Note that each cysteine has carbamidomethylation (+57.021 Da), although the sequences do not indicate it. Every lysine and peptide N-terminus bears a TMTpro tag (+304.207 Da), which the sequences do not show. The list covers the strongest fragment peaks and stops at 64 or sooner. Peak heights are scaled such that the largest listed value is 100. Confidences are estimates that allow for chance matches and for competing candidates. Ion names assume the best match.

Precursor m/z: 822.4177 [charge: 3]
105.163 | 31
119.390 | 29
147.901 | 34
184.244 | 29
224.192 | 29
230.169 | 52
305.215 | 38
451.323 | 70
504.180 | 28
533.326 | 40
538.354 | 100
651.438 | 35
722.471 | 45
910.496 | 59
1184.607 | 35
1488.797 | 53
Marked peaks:
mz,ion
451.323,y1+
538.354,y2+
651.438,y3+
722.471,y4+
533.326,b2+
910.496,b5+
305.215,whole tag
Sequence: LDFTESEGPCSSEALSK, high
Mods: only the fixed ones; Monoisotopic mass: 2464.2289 Da; Mass error: +1.0 ppm; Share of listed intensity explained: 55%; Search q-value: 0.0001; Protein match: Eukaryotic translation initiation factor 4 gamma 3 (Eif4g3, Q80XI3); Taxon: Mus musculus; Order taken from the database: L1-D2, F3-E5, S6-E13

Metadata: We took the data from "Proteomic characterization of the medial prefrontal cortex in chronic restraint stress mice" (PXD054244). Sample source (organism): Mus musculus. Experimental condition: material: medial prefrontal cortex. Cleaved with trypsin. Instrument | Orbitrap Fusion Lumos.